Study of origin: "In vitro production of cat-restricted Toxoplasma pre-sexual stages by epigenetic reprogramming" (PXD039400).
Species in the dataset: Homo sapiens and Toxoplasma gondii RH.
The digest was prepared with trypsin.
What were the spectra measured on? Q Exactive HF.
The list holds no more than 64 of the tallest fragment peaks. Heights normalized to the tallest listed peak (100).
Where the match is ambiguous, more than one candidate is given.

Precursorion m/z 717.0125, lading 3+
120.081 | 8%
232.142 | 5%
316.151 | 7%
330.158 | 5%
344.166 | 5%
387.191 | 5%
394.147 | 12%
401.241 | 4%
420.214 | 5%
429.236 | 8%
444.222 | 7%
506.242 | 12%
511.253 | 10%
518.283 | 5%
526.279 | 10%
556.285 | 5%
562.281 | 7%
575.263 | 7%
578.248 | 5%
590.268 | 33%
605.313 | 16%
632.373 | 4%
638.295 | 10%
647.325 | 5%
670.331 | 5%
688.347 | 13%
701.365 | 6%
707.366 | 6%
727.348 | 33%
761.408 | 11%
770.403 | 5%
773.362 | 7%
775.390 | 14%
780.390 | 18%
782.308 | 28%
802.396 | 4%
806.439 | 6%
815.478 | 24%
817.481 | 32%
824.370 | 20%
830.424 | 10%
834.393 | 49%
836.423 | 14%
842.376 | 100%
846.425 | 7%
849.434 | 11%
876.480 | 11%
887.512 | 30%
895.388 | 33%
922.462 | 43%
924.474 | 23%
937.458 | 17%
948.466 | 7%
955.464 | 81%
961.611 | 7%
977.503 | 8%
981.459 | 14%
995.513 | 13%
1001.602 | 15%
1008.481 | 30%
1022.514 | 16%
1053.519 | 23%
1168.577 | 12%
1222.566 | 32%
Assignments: 120.081 [imm(F)] | 316.151 [b3] | 344.166 [y5-H2O^2] | 556.285 [b9^2] | 834.393 [y6-H2O] | 849.434 [b7] | 981.459 [y7] | 1168.577 [b10]
Interpretation: VTDYRITDFGEFMRENR
Match probability: 0.50
Lower-ranked matches: something else, probability 0.50
Measured neutral mass: 2148.016 Da